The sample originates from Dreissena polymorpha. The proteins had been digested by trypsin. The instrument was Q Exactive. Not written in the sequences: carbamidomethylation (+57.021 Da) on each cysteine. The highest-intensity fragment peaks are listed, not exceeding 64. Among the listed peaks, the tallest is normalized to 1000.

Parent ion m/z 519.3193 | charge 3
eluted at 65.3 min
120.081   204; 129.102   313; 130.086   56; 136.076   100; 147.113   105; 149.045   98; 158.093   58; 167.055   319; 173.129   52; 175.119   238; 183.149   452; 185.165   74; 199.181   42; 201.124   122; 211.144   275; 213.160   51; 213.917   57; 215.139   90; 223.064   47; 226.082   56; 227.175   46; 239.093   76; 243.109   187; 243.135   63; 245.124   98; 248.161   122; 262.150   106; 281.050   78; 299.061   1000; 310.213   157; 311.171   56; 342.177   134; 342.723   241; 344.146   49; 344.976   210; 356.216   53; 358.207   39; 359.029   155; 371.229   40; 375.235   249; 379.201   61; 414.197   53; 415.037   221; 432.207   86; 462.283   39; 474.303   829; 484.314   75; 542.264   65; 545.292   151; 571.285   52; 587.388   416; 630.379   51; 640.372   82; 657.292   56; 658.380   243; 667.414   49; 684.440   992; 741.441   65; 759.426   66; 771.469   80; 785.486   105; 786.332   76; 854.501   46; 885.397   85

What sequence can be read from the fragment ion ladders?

Since the precursor at m/z 519.3193 has charge 3+, its neutral mass is 1554.936 Da.

y series, read from the C-terminus, beginning at water plus a proton (19.018):
y1 175.119: +156.101 = R
y2 262.150: +87.031 = S
y3 375.235: +113.085 = L/I
y4 474.303: +99.068 = V
y5 587.388: +113.085 = L/I
y6 684.440: +97.052 = P
y7 785.486: +101.046 = T
Between the last y ion and the whole peptide (MH+): 770.46 = a gap (residues unknown)

The b ions, taken from the N-terminus, build up from a proton (1.007):
b 432.207: +431.200 = a gap (residues unknown)
b 545.292: +113.085 = L/I
b 658.380: +113.088 = L/I

Joining the ladders at b 658.380 and y 785.486: 113.08 = L/I

That gives <gap 431.200>LLLTPLVLSR; these steps do not settle the rest. Each L may be isoleucine.

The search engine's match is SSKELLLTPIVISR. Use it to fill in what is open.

The gap of 431.200 is SSKE, calculated 431.202.
Whole peptide: calculated 1554.934 Da, measured 1554.936.

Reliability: very strong
Fragment annotation:
- y1-NH3, 158.093
- int(IS-CO), 173.129
- y1, 175.119
- int(PI-CO), 183.149
- int(IV-CO), 185.165
- int(LL-CO), 199.181
- int(IS), 201.124
- int(PI), 211.144
- int(IV), 213.160
- int(LT), 215.139
- int(LL), 227.175
- int(EL), 243.135
- y2-NH3, 245.124
- y2, 262.150
- int(PIV), 310.213
- y6++, 342.723
- int(ELL), 356.216
- y3-NH3, 358.207
- int(KEL), 371.229
- y3, 375.235
- b4-H2O, 414.197
- b4, 432.207
- y4, 474.303
- int(KELL), 484.314
- b5, 545.292
- y5, 587.388
- a6, 630.379
- b6-H2O, 640.372
- b6, 658.380
- y6-NH3, 667.414
- y6, 684.440
- y7, 785.486
- b8-H2O, 854.501
Likely interfering peptide: NQVQTVVEDYMTK [z=3] - y1 147.113, b2 243.109, y2 248.161, b3 342.177, y3 379.201, y4 542.264, b5 571.285, y5 657.292, y6 786.332, y7 885.397